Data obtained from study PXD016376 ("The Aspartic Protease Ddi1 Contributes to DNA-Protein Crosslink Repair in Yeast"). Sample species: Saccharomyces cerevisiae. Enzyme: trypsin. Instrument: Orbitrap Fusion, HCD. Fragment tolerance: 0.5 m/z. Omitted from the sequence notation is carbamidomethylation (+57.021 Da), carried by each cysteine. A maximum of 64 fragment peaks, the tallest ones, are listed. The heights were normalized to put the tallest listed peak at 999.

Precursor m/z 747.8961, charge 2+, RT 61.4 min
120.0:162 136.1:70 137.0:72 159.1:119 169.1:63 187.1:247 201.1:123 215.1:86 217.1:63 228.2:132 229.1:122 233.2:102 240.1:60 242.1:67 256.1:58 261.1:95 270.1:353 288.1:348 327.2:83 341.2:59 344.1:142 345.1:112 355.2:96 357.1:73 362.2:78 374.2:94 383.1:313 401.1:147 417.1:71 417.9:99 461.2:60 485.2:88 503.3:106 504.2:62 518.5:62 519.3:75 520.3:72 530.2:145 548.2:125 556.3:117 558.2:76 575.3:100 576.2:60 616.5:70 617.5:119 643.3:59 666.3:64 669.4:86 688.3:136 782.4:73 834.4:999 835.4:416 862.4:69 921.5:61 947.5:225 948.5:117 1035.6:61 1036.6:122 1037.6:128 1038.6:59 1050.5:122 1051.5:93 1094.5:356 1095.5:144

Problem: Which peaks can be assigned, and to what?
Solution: 374.2 y3 +NIK; 503.3 y4 +E; 666.3 y5 +Y; 834.4 y7 +PA; 417.9 y7^2+; 947.5 y8 +I; 1094.5 y9 +F; 187.1 b2 +DA; 288.1 b3 +T; 401.1 b4 +I; 548.2 b5 +F; 242.1 y2-18; 357.1 y3-17; 485.2 y4-18; 169.1 b2-18; 270.1 b3-18; 383.1 b4-18; 530.2 b5-18; 643.3 b6-18; 159.1 a2; 120.0 imm. F; 136.1 imm. Y; 835.4 y7 M+1; 948.5 y8 M+1; 1095.5 y9 M+1

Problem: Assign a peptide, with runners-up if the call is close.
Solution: {"DATIFIPAYENIK": "99%"}

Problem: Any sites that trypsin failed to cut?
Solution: There are none.

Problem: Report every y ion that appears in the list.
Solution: y3, y4, y5, y7, y8 and y9.

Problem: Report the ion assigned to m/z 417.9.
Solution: m/z 417.9 represents y7^2+, namely the last 7 residues (PAYENIK), charge 2+.

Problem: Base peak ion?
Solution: The identity of the m/z 834.4 peak is y7: the last 7 residues (PAYENIK), charge 1+.